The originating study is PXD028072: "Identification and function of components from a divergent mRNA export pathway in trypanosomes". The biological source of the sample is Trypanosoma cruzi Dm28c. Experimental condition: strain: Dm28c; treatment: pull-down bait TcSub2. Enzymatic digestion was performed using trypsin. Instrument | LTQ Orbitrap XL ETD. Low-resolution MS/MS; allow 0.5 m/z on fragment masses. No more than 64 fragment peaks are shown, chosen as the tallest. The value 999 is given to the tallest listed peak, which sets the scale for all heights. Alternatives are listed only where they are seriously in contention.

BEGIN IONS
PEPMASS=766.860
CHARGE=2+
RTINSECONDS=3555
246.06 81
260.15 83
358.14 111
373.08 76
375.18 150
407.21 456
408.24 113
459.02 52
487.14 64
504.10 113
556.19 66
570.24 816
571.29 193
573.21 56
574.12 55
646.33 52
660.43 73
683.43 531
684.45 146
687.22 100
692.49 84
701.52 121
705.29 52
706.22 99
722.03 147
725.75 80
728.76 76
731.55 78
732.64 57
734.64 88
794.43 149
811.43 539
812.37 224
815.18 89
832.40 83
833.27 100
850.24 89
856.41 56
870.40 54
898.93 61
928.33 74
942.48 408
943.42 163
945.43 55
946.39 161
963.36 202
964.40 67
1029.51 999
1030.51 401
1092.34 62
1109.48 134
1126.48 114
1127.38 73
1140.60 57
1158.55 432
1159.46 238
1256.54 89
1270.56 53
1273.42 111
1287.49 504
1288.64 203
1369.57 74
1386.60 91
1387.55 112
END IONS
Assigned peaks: y8 1029.51 | y4 570.24 | y6 811.43 | y5 683.43 | y10 1287.49 | y3 407.21 | y9 1158.55 | y7 942.48 | y8 isotope 1030.51 | y9 isotope 1159.46 | y6 isotope 812.37 | y10 isotope 1288.64 | b8 963.36 | y4 isotope 571.29 | y7 isotope 943.42 | b8-NH3 946.39 | b3 375.18 | y6-NH3 794.43 | y5 isotope 684.45 | b9-NH3 1109.48 | y11 2+ 701.52 | b9 1126.48 | y3 isotope 408.24 | b4 504.10 | b10 1273.42 | b3-NH3 358.14 | b7-NH3 833.27 | b11 1386.60 | b10-NH3 1256.54 | b7 850.24 | y11-H2O 2+ 692.49 | y2 260.15 | b2 246.06 | b11-NH3 1369.57 | b9 isotope 1127.38 | b8 isotope 964.40 | b4-NH3 487.14 | y9-H2O 1140.60 | b5-H2O 573.21 | b8-H2O 945.43 | y10-NH3 1270.56 | b6-NH3 705.29
Candidates:
- MNEESMQLYFLK, confident
Mods: none
Calculated mass: 1531.7051 Da
Share of listed intensity explained: 84%
Bonds covered: 11 of 11
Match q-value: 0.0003
Neutral mass: 1531.705 Da